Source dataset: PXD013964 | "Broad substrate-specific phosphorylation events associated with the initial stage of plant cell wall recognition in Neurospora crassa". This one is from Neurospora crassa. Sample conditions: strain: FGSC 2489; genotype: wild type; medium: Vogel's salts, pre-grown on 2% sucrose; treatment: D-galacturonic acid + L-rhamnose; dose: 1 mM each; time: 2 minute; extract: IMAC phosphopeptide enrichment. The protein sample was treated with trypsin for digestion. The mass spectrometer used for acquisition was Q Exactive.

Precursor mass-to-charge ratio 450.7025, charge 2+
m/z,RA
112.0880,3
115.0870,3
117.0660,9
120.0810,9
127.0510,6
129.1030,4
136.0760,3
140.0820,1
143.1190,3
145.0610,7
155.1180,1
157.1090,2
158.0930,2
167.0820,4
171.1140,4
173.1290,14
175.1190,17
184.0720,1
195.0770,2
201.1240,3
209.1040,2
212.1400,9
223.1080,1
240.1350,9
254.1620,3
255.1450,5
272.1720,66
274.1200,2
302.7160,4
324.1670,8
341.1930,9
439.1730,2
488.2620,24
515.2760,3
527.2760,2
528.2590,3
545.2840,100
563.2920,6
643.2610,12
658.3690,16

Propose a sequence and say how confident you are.
GSLGFS[Phospho]PR (99%)

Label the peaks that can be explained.
y(1) +R 175.1190, y(2) +P 272.1720, y(3) +S[Phospho] 439.1730, y(5) +GF 643.2610, b(2) +GS 145.0610, y(1)-H2O 157.1090, y(1)-NH3 158.0930, y(2)-H2O 254.1620, y(2)-NH3 255.1450, y(3)-H3PO4 341.1930, y(4)-H3PO4 488.2620, y(5)-H3PO4 545.2840, y(6)-H3PO4 658.3690, b(2)-H2O 127.0510, b(3)-H2O 240.1350, a(2) 117.0660, internal LG-CO 143.1190, internal LG 171.1140, internal SL-CO 173.1290, internal SL 201.1240, imm. R-NH3 112.0880, imm. F 120.0810